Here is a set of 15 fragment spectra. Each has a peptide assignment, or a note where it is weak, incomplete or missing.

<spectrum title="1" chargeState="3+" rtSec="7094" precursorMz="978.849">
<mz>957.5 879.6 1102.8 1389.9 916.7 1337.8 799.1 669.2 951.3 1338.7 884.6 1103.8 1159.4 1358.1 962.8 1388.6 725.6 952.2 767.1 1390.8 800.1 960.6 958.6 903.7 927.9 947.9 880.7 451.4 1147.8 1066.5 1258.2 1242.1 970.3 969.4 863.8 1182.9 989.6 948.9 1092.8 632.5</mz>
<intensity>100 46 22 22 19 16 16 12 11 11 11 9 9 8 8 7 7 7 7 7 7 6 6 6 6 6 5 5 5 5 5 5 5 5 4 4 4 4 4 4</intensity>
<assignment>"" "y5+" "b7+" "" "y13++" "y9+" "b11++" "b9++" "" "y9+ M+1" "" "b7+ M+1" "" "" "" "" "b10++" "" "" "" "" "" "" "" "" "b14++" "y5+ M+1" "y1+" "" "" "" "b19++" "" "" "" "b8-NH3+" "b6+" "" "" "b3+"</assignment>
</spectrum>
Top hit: (+304.21)-DLVTQQLPHLM(+15.99)PSNC(+57.02)GLEEK(+304.21) isolated at M+1 [likely, 70%]; (+304.21)-DLVTQQLPH(+15.99)LMPSNC(+57.02)GLEEK(+304.21) isolated at M+1 [long shot, 10%]; (+304.21)-DLVTQQLPHLM(+15.99)PSN(+0.98)C(+57.02)GLEEK(+304.21) [long shot, 5%]; (+304.21)-DLVTQQLP(+15.99)HLMPSNC(+57.02)GLEEK(+304.21) isolated at M+1 [long shot, 5%]
Protein match: Protein S100-A14 (S100A14, Q9HCY8)

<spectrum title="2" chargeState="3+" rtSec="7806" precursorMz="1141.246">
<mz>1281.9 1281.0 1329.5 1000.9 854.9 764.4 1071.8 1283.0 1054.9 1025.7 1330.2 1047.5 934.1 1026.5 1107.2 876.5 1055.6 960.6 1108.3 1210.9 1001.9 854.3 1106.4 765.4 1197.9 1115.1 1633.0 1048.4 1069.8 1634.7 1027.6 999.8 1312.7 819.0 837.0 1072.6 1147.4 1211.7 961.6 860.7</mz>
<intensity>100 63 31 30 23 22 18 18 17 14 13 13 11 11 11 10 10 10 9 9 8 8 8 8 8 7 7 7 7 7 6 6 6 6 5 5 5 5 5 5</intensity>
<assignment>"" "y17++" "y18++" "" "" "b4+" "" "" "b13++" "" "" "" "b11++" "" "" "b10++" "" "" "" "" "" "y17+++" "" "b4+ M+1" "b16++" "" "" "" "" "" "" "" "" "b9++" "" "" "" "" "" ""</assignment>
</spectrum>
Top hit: (+304.21)-NMVDPK(+304.21)DIDDDLEGEVTEEC(+57.02)GK(+304.21) isolated at M+1 [very likely, 90%]
Modified residues: a TMTpro tag on the N-terminus, a TMTpro tag on K6, carbamidomethylation on C20 and a TMTpro tag on K22; Protein match: Poly(U)-binding-splicing factor PUF60 (PUF60, Q9UHX1)

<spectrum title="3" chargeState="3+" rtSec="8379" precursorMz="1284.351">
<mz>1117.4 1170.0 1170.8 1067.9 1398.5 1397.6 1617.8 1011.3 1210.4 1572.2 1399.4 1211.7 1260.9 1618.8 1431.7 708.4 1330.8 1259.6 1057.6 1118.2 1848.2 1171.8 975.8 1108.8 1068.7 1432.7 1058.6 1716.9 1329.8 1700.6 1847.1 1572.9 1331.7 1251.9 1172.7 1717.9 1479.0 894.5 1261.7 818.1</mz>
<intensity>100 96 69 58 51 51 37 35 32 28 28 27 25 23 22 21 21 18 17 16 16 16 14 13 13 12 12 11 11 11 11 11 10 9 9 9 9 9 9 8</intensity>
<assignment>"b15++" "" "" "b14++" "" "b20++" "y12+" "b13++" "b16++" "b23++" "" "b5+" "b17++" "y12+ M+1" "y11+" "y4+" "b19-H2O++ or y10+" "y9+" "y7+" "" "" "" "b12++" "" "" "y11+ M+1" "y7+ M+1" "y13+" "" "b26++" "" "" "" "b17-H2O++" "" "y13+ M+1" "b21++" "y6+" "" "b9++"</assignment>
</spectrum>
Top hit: (+304.21)-TMELK(+304.21)PLNVSNNALVWTASDYADGEAK(+304.21) isolated at M+1 [long shot, 35%]; (+304.21)-TMELK(+304.21)PLNVSN(+0.98)NALVWTASDYADGEAK(+304.21) [long shot, 25%]; (+304.21)-TMELK(+304.21)PLNVSNN(+0.98)ALVWTASDYADGEAK(+304.21) [long shot, 20%]; (+304.21)-TMELK(+304.21)PLN(+0.98)VSNNALVWTASDYADGEAK(+304.21) [long shot, 20%]
The 1 Da shift has two readings: isotope or deamidation.
Protein match: E3 SUMO-protein ligase RanBP2 (RANBP2, P49792)

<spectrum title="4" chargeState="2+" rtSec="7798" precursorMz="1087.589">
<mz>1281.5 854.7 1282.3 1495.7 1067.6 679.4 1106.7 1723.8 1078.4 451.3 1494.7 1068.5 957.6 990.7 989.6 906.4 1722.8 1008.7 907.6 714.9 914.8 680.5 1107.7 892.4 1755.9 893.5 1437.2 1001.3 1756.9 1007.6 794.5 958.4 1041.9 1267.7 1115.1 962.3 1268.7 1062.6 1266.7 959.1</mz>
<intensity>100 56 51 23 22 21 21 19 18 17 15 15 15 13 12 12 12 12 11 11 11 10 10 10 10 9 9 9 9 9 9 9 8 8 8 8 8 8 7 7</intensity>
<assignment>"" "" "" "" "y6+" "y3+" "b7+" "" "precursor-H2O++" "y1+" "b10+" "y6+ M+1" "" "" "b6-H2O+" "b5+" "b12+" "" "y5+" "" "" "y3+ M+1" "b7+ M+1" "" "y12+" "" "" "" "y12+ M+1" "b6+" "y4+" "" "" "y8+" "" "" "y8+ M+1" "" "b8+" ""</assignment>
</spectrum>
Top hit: (+304.21)-LTEEETVC(+57.02)LDLDK(+304.21) isolated at M+1 [near certain, 99%]
Modified residues: a TMTpro tag on the N-terminus, carbamidomethylation on C8 and a TMTpro tag on K13; Protein match: Desmoplakin (DSP, P15924)

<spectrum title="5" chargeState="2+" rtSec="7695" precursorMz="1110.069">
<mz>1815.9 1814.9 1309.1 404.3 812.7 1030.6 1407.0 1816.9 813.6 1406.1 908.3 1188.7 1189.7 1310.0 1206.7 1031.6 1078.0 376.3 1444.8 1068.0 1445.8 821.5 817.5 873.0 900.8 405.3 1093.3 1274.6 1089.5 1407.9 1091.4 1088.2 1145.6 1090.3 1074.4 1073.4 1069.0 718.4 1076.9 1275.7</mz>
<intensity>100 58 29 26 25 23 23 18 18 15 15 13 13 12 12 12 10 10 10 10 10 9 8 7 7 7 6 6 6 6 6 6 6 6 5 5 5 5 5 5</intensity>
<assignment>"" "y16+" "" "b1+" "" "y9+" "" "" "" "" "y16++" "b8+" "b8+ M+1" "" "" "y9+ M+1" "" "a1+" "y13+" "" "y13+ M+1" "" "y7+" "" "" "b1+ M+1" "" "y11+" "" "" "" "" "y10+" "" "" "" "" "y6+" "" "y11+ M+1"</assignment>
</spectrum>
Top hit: (+304.21)-VPSWGLEDNVVC(+57.02)SQPAR isolated at M+1 [very likely, 90%]
Modified residues: a TMTpro tag on the N-terminus and carbamidomethylation on C12; Protein match: Tax1-binding protein 1 (TAX1BP1, Q86VP1)

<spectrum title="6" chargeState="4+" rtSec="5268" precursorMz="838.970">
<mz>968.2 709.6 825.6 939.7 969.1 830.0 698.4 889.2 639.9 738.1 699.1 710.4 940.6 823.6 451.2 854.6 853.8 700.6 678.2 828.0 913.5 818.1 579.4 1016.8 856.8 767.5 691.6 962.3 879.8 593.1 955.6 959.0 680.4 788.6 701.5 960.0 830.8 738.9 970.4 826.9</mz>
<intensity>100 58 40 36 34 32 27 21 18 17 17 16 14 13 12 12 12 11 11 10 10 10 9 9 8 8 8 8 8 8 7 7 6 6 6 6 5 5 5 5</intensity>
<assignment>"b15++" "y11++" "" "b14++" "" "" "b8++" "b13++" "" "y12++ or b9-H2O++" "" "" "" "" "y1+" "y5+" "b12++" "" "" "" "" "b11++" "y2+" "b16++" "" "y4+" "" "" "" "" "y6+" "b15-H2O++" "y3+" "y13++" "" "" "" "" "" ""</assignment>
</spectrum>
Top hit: (+304.21)-VLGQSSSK(+304.21)PAAAATGPPPGNTSSTQK(+304.21) isolated at M+1 [likely, 65%]; (+304.21)-VLGQSSSK(+304.21)PAAAATGPPPGN(+0.98)TSSTQK(+304.21) [long shot, 35%]
The 1 Da shift has two readings: isotope or deamidation.
Protein match: Activity-dependent neuroprotector homeobox protein (ADNP, Q9H2P0)

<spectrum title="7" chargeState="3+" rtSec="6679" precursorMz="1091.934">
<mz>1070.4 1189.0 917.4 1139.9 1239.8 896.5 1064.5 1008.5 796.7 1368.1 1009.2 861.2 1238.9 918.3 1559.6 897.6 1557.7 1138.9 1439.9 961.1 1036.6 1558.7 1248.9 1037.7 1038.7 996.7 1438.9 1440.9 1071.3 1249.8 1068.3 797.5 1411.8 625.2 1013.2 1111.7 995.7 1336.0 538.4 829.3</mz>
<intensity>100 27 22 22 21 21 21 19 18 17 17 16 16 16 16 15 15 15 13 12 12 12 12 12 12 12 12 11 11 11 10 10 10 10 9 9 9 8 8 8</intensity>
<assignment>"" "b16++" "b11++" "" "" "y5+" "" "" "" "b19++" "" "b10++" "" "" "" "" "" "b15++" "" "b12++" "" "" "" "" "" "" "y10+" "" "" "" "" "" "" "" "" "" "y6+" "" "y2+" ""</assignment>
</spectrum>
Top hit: (+304.21)-GN(+0.98)K(+304.21)EPNPM(+15.99)VQLSIQDVTQESK(+304.21) isolated at M+2 [toss-up, 50%]; (+304.21)-GNK(+304.21)EPN(+0.98)PM(+15.99)VQLSIQDVTQESK(+304.21) isolated at M+2 [long shot, 35%]; anything else [long shot, 15%]
Protein match: Extended synaptotagmin-1 (ESYT1, Q9BSJ8)

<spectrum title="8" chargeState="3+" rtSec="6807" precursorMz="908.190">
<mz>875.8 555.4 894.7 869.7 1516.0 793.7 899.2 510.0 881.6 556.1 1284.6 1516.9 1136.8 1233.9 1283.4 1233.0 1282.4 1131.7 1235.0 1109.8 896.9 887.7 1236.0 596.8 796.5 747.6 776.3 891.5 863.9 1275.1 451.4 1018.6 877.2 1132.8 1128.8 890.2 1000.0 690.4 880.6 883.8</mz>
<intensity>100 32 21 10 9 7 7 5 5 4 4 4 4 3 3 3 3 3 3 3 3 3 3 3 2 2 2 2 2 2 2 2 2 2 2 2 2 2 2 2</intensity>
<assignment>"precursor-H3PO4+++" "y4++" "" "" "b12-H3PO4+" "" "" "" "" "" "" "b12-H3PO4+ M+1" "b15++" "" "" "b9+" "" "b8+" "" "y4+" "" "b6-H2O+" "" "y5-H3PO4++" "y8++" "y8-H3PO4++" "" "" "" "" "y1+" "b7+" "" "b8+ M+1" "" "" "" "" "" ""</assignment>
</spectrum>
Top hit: (+304.21)-GISQTNLITTVT(+79.97)PEK(+304.21)K(+304.21) [very likely, 90%]; (+304.21)-GISQTNLITT(+79.97)VTPEK(+304.21)K(+304.21) [long shot, 5%]
These differ only in where the modification sits.
Modified residues: a TMTpro tag on the N-terminus, phosphorylation on T12, a TMTpro tag on K15 and a TMTpro tag on K16; Protein match: Band 4.1-like protein 3 (EPB41L3, Q9Y2J2)

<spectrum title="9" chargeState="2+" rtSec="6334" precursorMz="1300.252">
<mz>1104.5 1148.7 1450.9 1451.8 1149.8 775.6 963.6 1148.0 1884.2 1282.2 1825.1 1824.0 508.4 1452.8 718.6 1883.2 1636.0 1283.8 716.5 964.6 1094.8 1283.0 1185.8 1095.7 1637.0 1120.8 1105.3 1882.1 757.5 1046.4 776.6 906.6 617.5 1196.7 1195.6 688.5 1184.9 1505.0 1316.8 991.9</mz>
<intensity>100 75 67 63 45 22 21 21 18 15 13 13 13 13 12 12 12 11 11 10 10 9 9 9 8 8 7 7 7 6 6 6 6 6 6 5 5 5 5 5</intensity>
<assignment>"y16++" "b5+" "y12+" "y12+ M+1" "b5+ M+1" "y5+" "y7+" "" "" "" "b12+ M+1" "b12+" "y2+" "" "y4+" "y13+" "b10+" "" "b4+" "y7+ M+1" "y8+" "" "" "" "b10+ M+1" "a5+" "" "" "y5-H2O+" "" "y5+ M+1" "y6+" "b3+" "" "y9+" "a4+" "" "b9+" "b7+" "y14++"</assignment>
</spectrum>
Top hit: (+304.21)-SPQVK(+304.21)PASTMGMGPLGK(+304.21) isolated at M+1 [near certain, 99%]
Modified residues: a TMTpro tag on the N-terminus, a TMTpro tag on K5 and a TMTpro tag on K17; Protein match: Treacle protein (TCOF1, Q13428)

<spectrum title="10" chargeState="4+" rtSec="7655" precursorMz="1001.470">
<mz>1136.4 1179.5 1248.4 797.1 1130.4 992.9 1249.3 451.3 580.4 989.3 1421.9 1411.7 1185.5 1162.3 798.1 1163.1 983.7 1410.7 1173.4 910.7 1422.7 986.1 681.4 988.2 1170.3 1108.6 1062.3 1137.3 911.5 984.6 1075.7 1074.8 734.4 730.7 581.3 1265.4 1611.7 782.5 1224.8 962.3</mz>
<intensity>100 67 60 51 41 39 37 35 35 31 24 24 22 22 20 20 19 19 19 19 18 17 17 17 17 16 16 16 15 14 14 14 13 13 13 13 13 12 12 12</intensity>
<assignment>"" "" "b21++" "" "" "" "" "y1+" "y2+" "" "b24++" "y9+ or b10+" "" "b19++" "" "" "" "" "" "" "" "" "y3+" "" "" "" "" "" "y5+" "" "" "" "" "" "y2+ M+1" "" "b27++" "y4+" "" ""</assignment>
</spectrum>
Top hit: (+304.21)-LLDDISN(+0.98)GYDDSEDGGHTLGDPSYSYETTEK(+304.21) [long shot, 25%]; (+304.21)-LLDDISNGYDDSEDGGHTLGDPSYSYETTEK(+304.21) isolated at M+1 [long shot, 15%]; anything else [toss-up, 60%]
The 1 Da shift has two readings: isotope or deamidation.

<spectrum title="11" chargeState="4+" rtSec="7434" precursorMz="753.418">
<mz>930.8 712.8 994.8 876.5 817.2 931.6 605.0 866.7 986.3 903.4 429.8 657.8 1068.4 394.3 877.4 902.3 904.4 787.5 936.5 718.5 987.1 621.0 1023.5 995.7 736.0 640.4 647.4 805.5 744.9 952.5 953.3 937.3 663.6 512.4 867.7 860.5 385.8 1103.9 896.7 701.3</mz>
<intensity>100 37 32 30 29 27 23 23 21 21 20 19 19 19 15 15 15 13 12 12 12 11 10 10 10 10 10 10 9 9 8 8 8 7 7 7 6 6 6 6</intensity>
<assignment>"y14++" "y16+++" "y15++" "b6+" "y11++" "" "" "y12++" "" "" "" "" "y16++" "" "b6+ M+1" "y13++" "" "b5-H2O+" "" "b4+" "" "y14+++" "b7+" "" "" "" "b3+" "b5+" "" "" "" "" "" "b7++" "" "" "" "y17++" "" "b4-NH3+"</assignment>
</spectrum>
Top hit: (+304.21)-LDNASAFQGAVISPH(+57.02)YDSLLVK(+304.21) [long shot, 30%]; (+304.21)-LDNASAFQGAVISPHYD(+57.02)SLLVK(+304.21) [long shot, 5%]; anything else [likely, 65%]
These differ only in where the modification sits.

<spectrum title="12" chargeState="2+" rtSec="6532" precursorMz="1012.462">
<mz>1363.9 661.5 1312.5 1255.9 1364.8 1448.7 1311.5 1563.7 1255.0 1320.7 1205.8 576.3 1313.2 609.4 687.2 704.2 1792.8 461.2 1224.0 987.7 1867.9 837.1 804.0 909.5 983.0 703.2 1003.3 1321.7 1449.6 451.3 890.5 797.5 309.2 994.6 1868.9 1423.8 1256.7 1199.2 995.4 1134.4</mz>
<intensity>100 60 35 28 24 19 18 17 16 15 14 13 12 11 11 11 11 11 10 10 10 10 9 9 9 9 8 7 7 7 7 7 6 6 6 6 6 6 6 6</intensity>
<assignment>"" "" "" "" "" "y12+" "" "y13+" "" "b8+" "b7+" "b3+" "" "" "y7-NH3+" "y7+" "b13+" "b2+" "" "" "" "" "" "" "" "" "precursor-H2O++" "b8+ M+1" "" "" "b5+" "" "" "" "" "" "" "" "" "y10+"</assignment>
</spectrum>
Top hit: (+304.21)-GVDWQWEDQ(+0.98)DGGNGR [toss-up, 60%]; (+304.21)-GVDWQWEDQDGGN(+0.98)GR [long shot, 30%]
These differ only in where the modification sits.
Protein match: E3 ubiquitin-protein ligase MIB1 (MIB1, Q86YT6)

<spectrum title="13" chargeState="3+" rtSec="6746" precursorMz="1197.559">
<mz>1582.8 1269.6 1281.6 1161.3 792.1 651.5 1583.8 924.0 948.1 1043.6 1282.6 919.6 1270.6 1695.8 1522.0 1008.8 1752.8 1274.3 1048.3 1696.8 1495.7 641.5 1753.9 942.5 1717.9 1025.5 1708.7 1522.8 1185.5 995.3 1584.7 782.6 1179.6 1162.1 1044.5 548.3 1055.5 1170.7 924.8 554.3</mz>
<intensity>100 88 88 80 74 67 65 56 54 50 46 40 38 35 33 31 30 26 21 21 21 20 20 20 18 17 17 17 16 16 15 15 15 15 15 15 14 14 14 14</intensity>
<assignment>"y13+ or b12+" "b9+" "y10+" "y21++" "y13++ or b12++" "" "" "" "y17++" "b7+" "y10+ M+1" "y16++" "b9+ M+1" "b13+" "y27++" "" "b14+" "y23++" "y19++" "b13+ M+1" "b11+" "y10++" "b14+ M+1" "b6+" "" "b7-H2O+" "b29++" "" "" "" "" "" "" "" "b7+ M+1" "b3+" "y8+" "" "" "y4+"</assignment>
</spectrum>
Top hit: (+304.21)-GADSFC(+57.02)TPEPESLGPGTPGFPEQEEDELHR isolated at M+1 [very likely, 90%]
Modified residues: a TMTpro tag on the N-terminus and carbamidomethylation on C6; Protein match: Anion exchange protein 2 (SLC4A2, P04920)

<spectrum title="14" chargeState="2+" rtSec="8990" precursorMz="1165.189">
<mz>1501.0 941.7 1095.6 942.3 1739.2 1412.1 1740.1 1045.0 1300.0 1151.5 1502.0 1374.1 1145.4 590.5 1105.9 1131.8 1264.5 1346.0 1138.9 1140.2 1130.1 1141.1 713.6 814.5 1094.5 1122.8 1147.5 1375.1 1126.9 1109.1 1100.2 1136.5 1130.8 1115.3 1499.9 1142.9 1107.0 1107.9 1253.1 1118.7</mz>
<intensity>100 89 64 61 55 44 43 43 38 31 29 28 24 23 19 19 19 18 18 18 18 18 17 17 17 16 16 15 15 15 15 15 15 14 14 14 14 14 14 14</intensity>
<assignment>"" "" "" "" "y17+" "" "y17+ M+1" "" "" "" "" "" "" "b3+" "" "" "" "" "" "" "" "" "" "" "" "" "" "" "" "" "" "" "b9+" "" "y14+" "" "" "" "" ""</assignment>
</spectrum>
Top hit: (+304.21)-ALTPAATLSAVQN(+0.98)LVVEGLR isolated at M+1 [long shot, 25%]; (+304.21)-ALTPAATLSAVQNLVVEGLR isolated at M+2 [long shot, 25%]; (+304.21)-EPLVATNLPGRGQLQK(+304.21) [long shot, 15%]; (+304.21)-ALTPAATLSAVQ(+0.98)NLVVEGLR isolated at M+1 [long shot, 10%]; anything else [long shot, 25%]

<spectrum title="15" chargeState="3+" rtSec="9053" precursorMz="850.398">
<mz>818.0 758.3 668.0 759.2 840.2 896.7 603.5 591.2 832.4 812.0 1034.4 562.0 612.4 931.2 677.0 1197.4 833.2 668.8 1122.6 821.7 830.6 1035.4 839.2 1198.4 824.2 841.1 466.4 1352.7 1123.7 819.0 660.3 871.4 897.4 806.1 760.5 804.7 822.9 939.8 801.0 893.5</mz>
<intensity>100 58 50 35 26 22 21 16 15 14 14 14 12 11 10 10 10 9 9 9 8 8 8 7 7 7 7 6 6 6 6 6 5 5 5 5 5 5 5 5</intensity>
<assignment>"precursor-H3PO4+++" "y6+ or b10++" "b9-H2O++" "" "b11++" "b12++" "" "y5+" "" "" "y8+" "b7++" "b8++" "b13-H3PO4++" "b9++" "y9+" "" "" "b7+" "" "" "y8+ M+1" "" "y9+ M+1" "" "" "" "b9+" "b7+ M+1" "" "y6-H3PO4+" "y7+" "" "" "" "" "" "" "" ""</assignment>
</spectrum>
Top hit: (+304.21)-VTFLEEVTEYYIS(+79.97)GDEDR [very likely, 85%]; anything else [long shot, 15%]
Modified residues: a TMTpro tag on the N-terminus and phosphorylation on S13; Protein match: Protein phosphatase 1 regulatory subunit 15B (PPP1R15B, Q5SWA1)

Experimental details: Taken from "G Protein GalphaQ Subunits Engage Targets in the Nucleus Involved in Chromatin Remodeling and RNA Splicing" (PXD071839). The sample was taken from Homo sapiens. Peptides were produced with trypsin as the protease. Instrument: Orbitrap Fusion (fragmentation by CID). Fragment masses are of low resolution, good to about 0.5 m/z.